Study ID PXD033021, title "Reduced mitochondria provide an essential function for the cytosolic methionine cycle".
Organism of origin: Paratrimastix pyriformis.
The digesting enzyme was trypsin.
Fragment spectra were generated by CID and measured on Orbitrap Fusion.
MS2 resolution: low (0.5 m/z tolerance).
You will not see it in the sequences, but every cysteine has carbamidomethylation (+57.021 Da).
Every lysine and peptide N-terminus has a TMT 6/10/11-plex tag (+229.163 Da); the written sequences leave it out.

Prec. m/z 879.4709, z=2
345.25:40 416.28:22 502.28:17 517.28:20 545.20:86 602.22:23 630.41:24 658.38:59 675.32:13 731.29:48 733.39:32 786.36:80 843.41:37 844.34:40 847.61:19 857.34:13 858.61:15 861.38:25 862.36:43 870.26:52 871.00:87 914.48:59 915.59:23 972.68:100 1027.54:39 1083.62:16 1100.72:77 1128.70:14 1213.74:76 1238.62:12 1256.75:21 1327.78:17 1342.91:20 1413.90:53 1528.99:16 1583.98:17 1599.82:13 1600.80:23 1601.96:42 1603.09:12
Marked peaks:
m/z 502.28: y4
m/z 630.41: y5
m/z 731.29: y6
m/z 844.34: y7
m/z 972.68: y9
m/z 1100.72: y10
m/z 1213.74: y11
m/z 1342.91: y12
m/z 1413.90: y13
m/z 345.25: b1
m/z 416.28: b2
m/z 545.20: b3
m/z 658.38: b4
m/z 786.36: b5
m/z 843.41: b6
m/z 914.48: b7
m/z 1027.54: b8
m/z 1128.70: b9
m/z 1256.75: b10
m/z 1327.78: b11
m/z 1583.98: b13
m/z 1083.62: y10-NH3
m/z 1238.62: b10-H2O
m/z 517.28: a3
m/z 870.26: precursor-H2O++
ID: DAELQGALTQAQQR
Posterior probability: 99%
Chemical formula: C70[13C]4H125N22[15N]O26; Share of listed intensity explained: 72%; Backbone bonds with an ion: 12 of 13; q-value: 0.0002; Protein: Uncharacterized protein (PAPYR_5296, A0ABQ8UHS0); Species: Paratrimastix pyriformis; Stretches of unproven order: none